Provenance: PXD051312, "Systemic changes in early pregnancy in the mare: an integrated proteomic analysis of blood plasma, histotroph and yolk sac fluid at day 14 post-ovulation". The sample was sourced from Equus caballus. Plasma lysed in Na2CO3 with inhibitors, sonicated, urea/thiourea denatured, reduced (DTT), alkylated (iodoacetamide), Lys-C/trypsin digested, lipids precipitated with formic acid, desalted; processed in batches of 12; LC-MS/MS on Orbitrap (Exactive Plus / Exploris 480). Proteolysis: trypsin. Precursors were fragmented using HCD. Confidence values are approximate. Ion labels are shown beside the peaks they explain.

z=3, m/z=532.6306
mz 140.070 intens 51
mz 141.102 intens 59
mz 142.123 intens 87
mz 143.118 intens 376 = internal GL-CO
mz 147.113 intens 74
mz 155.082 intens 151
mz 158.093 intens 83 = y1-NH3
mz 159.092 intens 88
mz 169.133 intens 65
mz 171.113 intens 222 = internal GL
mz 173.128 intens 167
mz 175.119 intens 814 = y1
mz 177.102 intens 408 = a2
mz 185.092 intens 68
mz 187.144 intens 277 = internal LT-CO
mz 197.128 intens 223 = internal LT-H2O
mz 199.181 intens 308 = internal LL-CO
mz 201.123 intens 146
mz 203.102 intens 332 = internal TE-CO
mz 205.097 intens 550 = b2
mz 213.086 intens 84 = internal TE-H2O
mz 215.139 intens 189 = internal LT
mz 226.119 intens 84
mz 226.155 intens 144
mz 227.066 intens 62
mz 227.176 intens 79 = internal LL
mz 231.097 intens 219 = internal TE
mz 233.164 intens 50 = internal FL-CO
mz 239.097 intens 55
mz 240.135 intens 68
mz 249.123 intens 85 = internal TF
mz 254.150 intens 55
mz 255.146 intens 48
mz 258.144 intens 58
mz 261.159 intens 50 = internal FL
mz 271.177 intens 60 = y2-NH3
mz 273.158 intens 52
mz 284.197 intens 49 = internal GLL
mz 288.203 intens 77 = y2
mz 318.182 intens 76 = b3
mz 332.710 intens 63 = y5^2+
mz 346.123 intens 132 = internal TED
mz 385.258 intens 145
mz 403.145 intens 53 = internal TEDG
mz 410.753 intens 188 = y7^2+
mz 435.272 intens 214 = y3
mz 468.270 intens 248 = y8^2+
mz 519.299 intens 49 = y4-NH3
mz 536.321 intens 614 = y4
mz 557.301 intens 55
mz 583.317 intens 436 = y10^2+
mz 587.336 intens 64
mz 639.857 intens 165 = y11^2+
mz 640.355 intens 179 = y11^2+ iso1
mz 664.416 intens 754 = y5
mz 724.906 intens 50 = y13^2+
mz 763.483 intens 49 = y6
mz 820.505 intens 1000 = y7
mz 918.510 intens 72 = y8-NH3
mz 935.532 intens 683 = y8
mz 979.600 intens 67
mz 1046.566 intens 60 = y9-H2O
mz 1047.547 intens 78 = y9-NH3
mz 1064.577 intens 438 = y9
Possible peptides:
#1 FGLLTEDGVKTFLR	confident
Modifications: none
Intensity explained: 84%
Protein: C4a anaphylatoxin (LOC100059239, A0A9L0R7H5)
Residues: 284-297
Organism: Equus caballus
Neutral mass: 1594.870 Da
Residues whose order the peaks leave open: none